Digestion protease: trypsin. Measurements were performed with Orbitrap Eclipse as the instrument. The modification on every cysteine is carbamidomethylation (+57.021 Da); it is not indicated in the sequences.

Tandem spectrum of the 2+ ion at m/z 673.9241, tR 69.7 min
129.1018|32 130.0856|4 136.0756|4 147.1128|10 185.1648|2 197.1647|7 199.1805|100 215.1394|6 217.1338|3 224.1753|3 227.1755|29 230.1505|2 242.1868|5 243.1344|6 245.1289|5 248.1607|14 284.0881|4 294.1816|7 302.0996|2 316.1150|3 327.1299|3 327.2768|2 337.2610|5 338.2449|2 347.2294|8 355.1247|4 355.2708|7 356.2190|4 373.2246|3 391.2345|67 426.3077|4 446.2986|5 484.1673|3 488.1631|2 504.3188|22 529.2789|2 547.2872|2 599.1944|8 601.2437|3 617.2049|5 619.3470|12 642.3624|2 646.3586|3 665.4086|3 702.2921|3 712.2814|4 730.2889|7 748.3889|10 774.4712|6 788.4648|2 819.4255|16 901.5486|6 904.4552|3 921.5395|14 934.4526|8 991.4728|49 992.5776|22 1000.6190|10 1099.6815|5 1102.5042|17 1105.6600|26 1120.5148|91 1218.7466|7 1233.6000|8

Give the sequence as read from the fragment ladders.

With m/z 673.9241 and charge 2+, the precursor has a neutral mass of 1345.834 Da.

y series, C-terminal residue first, counted from water plus a proton (19.018):
y1 147.1128: +128.0950 = K
y2 248.1607: +101.0479 = T
y3 347.2294: +99.0687 = V
y4 446.2986: +99.0692 = V
y(n) 774.4712: +328.1726 = an unresolved gap
y(n) 921.5395: +147.0683 = F
y(n) 992.5776: +71.0381 = A
y(n) 1105.6600: +113.0824 = L/I
y(n) 1218.7466: +113.0866 = L/I
Final y -> MH+: 128.09 = K

b series, N-terminal end first, starting from the mass of a proton (1.007):
b2 242.1868: +241.1795 = a gap consistent with K + L/I
b3 355.2708: +113.0840 = L/I
b4 426.3077: +71.0369 = A
b(n) 788.4648: +362.1571 = an unresolved gap
b(n) 901.5486: +113.0838 = L/I
b(n) 1000.6190: +99.0704 = V
b(n) 1099.6815: +99.0625 = V
Whole peptide (MH+, less water) minus the last b ion: 229.15 = a gap consistent with K + T

b 788.4648 plus y 774.4712 differs from the neutral mass plus two protons by 215.09 = a gap consistent with N + T, or Q + S

Sequence with mass gaps: KLLAF<215.09>LVVTK. Any L could be I.

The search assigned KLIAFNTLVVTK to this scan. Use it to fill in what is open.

NT accounts for the 215.09 gap (calc. 215.091).
Peptide mass: 1345.833 Da (calculated).

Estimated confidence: 99%
Fragment matches:
129.1018: y1-H2O
1105.6600: y10
992.5776: y9
921.5395: y8
248.1607: y2
147.1128: y1
1000.6190: b9
347.2294: y3
1218.7466: y11
355.2708: b3
901.5486: b8
774.4712: y7
337.2610: b3-H2O
242.1868: b2
1099.6815: b10
446.2986: y4
130.0856: y1-NH3
426.3077: b4
665.4086: precursor-NH3++
224.1753: b2-H2O
788.4648: b7
338.2449: b3-NH3
327.2768: a3
230.1505: y2-H2O
Looks chimeric with: IIEGDAEDLPFK (2+), giving b2 227.1755, y2 294.1816, b3 356.2190, y3 391.2345, y4 504.3188, y5 619.3470, y6 748.3889, y7 819.4255, y8 934.4526, y9 991.4728, y10 1120.5148, y11 1233.6000